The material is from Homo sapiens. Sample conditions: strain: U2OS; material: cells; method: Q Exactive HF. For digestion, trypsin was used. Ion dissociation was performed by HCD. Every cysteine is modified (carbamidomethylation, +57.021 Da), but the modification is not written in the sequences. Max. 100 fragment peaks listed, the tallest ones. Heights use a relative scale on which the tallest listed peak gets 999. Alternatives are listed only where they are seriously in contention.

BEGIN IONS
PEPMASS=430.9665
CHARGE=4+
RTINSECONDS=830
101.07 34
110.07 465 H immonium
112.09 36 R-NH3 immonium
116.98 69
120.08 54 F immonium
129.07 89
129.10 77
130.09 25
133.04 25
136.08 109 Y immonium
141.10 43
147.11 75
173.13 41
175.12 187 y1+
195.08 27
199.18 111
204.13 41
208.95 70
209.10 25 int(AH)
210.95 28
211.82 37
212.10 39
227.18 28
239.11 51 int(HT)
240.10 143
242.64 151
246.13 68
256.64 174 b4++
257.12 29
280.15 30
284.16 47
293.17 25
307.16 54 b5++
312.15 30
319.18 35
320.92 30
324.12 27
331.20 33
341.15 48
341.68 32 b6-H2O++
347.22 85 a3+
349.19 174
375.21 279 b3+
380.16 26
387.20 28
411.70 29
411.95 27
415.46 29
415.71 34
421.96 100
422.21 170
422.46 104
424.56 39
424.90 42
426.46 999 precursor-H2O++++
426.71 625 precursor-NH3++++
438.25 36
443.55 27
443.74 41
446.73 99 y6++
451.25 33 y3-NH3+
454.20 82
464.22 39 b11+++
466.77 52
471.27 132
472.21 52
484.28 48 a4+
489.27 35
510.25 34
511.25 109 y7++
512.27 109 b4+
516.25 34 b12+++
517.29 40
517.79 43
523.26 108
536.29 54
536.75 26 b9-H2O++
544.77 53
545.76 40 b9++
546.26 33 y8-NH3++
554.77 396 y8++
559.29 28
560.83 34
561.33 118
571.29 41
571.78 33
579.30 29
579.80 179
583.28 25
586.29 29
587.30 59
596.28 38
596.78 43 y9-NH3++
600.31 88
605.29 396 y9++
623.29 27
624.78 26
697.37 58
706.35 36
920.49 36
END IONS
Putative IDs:
- RFAHTSEFNYHRR | 99%
Molecular formula: C76H109N27O20 | Protein match: Zinc finger and BTB domain-containing protein 39 (ZBTB39, O15060) | Taxon: Homo sapiens | Observed mass: 1719.837 Da